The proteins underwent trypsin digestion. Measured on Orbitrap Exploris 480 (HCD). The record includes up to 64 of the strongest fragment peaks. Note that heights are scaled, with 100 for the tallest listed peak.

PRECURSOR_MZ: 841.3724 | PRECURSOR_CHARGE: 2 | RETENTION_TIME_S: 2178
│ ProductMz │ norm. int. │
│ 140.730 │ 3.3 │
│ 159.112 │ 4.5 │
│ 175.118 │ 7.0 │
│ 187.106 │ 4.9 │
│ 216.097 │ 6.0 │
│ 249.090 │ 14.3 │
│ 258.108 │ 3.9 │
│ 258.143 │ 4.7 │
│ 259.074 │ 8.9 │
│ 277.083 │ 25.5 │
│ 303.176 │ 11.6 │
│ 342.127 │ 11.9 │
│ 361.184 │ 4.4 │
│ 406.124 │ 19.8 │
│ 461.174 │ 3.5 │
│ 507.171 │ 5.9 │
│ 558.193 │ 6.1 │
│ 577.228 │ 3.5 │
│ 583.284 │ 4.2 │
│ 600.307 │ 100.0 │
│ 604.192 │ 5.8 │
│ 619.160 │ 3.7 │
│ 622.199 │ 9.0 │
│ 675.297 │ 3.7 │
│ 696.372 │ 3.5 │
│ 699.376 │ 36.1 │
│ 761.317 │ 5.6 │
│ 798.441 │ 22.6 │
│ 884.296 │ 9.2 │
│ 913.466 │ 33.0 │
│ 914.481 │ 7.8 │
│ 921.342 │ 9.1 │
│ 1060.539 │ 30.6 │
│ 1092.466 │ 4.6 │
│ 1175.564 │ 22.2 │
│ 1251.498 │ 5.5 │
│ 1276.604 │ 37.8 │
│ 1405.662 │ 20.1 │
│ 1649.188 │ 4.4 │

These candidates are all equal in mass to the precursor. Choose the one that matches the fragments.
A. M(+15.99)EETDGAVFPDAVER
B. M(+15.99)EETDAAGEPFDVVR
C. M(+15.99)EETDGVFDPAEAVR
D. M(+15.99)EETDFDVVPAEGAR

Answer: D
Number of matched b and y ions: 9 for A, 9 for B, 9 for C and 15 for D.

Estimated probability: 99%
Fragment annotation:
175.118,y1
303.176,y3
600.307,y6
699.376,y7
798.441,y8
913.466,y9
1060.539,y10
1175.564,y11
1276.604,y12
1405.662,y13
277.083,b2
406.124,b3
507.171,b4
622.199,b5
884.296,b7
583.284,y6-NH3
259.074,b2-H2O
342.127,b3-CH4SO
604.192,b5-H2O
249.090,a2
258.108,internal AEG